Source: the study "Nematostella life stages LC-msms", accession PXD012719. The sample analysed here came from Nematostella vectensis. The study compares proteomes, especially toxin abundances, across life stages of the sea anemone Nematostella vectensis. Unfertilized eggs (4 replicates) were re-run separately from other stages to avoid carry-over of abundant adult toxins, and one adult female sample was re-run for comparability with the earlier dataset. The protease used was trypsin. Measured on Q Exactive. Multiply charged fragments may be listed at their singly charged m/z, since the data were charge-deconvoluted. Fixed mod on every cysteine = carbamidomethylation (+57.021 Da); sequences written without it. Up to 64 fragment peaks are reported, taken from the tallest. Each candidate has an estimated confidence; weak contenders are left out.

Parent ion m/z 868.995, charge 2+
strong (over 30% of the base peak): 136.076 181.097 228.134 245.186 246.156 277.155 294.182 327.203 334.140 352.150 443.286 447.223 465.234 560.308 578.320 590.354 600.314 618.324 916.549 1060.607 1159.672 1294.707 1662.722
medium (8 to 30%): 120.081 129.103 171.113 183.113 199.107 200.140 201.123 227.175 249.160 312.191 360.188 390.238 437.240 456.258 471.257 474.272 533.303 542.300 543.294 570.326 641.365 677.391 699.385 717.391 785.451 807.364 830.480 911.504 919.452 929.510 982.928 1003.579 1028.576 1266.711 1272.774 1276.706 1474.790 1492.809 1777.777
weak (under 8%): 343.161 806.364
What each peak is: y2 +LI at 245.186; y4 +PT at 443.286; y5 +F at 590.354; y8 +PTK at 916.549; y9 +S at 1003.579; y10 +G at 1060.607; y11 +V at 1159.672; y12 +L at 1272.774; b3 +STY at 352.150; b4 +L at 465.234; b5 +L at 578.320; b6 +V at 677.391; b12 at 1294.707; b14 +PT at 1492.809; y2-H2O at 227.175; b3-H2O at 334.140; b4-H2O at 447.223; b5-H2O at 560.308; b12-H2O at 1276.706; b14-H2O at 1474.790; a4 at 437.240; a12 at 1266.711; int PT-CO at 171.113; int PT-H2O at 181.097; int PT at 199.107; int YL-CO at 249.160; int YL at 277.155; int PTL-H2O at 294.182; int PTL at 312.191; int PTK at 327.203; int GSPT at 343.161; int YLL at 390.238; int PTKF at 474.272; imm(F) at 120.081; imm(Y) at 136.076
Plausible peptides: {"STYLLVGSPTKFPTLI": 0.99}
Modifications: none
Calculated mass: 1735.9760 Da
Backbone bonds with an ion: 9 of 15
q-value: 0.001
Observed mass: 1735.975 Da
Cleavage: one end was not made by the enzyme